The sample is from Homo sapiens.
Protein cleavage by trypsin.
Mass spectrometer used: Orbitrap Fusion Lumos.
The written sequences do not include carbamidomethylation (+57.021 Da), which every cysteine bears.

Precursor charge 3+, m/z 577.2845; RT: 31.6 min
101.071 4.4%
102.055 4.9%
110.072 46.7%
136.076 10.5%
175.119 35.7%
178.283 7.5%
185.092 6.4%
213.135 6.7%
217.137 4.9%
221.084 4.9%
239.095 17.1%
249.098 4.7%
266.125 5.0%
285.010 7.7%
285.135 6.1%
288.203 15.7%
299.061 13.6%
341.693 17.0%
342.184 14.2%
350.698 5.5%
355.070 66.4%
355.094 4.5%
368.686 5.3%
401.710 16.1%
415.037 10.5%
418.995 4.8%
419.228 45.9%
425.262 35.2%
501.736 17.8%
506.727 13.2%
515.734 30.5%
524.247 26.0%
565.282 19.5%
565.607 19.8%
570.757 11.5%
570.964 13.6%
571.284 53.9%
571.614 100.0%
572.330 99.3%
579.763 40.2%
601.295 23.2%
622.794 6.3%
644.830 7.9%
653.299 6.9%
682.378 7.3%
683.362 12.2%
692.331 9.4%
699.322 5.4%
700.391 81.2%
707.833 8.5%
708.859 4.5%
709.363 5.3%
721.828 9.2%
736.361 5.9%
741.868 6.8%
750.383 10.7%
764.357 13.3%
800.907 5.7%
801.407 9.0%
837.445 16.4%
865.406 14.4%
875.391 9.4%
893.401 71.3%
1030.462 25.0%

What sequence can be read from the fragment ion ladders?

The precursor sits at m/z 577.2845 with charge 3+, so the neutral mass is 1728.832 Da.

The y ions, taken from the C-terminus, build up from water plus a proton (19.018):
y1 175.119: +156.101 = R
y2 288.203: +113.084 = L/I
y3 425.262: +137.059 = H
y4 572.330: +147.068 = F
y5 700.391: +128.061 = Q
y6 837.445: +137.054 = H
Delta mass, final y ion to intact peptide (MH+): 892.39 = an unassigned stretch

We read the b series from the N-terminus, starting from a proton (1.007):
b(n) 601.295: +600.288 = an unassigned stretch
b(n) 764.357: +163.062 = Y
b(n) 893.401: +129.044 = E
b(n) 1030.462: +137.061 = H

These singly charged ions give only part of the sequence: [600.288]YEHQFHLR. I and L are not distinguished.

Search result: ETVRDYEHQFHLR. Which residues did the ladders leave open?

600.288: ETVRD, 600.287 by calculation
Calculated mass 1728.833 Da; observed 1728.832 Da.

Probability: 99%
Identified fragments: 101.071: imm. Q, 102.055: a1+, 110.072: imm. H, 136.076: imm. Y, 175.119: y1+, 213.135: y3++, 266.125: HQ internal, 285.135: FH internal, 288.203: y2+, 342.184: y5-NH3++, 350.698: y5++, 419.228: y6++, 425.262: y3+, 506.727: b8-H2O++, 515.734: b8++, 565.282: y8++, 570.757: b9-H2O++, 571.284: p-H2O+++, 571.614: p-NH3+++, 572.330: y4+, 579.763: b9++, 601.295: b5+, 622.794: y9++, 653.299: b10++, 683.362: y5-NH3+, 692.331: y10-NH3++, 700.391: y5+, 721.828: b11++, 736.361: a6+, 741.868: y11-NH3++, 750.383: y11++, 764.357: b6+, 800.907: y12++, 801.407: y12++ M+1, 837.445: y6+, 865.406: a7+, 875.391: b7-H2O+, 893.401: b7+, 1030.462: b8+